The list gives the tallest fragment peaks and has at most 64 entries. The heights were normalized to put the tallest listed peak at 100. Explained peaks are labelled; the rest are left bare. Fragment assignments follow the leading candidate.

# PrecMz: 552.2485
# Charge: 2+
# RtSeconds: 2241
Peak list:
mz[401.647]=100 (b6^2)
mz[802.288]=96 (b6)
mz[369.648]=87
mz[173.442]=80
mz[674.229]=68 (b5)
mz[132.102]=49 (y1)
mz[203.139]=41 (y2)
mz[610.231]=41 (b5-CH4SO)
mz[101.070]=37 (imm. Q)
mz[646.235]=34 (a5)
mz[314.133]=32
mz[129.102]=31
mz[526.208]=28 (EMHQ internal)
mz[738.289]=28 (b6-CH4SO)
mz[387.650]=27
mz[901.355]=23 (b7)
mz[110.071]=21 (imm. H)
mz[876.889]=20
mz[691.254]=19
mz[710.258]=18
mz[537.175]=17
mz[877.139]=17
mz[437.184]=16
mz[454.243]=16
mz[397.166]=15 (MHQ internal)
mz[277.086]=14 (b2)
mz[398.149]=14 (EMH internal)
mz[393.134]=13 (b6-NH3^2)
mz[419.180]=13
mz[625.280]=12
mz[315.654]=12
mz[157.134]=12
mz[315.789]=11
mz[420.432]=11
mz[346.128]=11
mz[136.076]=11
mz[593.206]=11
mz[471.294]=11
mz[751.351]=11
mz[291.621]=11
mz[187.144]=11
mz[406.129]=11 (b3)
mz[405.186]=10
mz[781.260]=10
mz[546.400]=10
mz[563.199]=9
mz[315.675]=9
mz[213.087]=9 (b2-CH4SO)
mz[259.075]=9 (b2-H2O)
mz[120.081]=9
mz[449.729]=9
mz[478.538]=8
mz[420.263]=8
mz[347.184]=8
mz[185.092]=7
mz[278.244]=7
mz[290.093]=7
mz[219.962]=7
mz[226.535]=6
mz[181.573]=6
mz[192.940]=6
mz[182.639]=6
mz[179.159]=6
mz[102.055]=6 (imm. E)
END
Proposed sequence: M(ox)EEMHQVAI (confidence 0.99)
Mods: oxidation on M1 | Molecular formula: C45H74N12O16S2 | Precursor error: +3.4 ppm | Backbone bonds with an ion: 6 of 8 | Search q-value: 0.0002 | Protein match: Nuclear pore complex protein Nup85 (NUP85, Q9BW27) | Location: 113-121 | Neutral mass: 1102.482 Da

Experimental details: In terms of species, the sample is from Homo sapiens. Prep note: protease digestion skipped. The peptides were measured on Orbitrap Fusion.